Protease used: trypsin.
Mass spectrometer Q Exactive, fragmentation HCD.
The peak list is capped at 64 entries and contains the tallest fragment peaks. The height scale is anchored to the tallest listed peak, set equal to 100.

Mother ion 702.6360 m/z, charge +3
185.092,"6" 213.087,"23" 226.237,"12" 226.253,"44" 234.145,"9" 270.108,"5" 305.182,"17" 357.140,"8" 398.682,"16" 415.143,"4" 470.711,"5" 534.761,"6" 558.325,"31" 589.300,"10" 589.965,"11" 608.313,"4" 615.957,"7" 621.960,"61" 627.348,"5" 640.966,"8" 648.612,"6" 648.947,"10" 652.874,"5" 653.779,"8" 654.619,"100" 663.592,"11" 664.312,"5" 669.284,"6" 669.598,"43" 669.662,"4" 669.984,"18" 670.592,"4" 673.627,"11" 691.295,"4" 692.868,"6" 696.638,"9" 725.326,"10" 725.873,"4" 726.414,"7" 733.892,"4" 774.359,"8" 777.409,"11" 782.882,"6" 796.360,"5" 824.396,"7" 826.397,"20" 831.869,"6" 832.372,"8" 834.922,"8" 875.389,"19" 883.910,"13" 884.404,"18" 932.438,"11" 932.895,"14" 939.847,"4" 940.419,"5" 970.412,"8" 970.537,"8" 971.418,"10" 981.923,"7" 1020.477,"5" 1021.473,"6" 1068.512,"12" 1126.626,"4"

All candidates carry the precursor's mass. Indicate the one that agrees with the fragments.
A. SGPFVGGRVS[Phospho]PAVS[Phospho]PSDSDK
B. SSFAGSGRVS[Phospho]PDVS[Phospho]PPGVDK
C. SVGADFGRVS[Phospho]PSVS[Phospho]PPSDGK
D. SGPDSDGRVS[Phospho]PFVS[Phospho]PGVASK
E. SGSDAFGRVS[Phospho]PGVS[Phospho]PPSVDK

D fits best.

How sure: 0.99
Fragment assignments:
* 234.145 = y2
* 305.182 = y3
* 558.325 = y6
* 725.326 = y7
* 824.396 = y8
* 1068.512 = y10
* 534.761 = y10(2+)
* 774.359 = y14(2+)
* 831.869 = y15(2+)
* 875.389 = y16(2+)
* 932.895 = y17(2+)
* 654.619 = y18(3+)
* 673.627 = y19(3+)
* 357.140 = b4
* 691.295 = b13(2+)
* 627.348 = y7-98
* 726.414 = y8-98
* 970.537 = y10-98
* 782.882 = y15-98(2+)
* 826.397 = y16-98(2+)
* 883.910 = y17-98(2+)
* 932.438 = y18-98(2+)
* 940.419 = b10-98
* 470.711 = b10-98(2+)
* 669.984 = precursor-98(3+)
* 696.638 = precursor-18(3+)
* 270.108 = internal GPD
* 415.143 = internal PDSD
* 832.372 = y15(2+) iso1
* 884.404 = y17-98(2+) iso1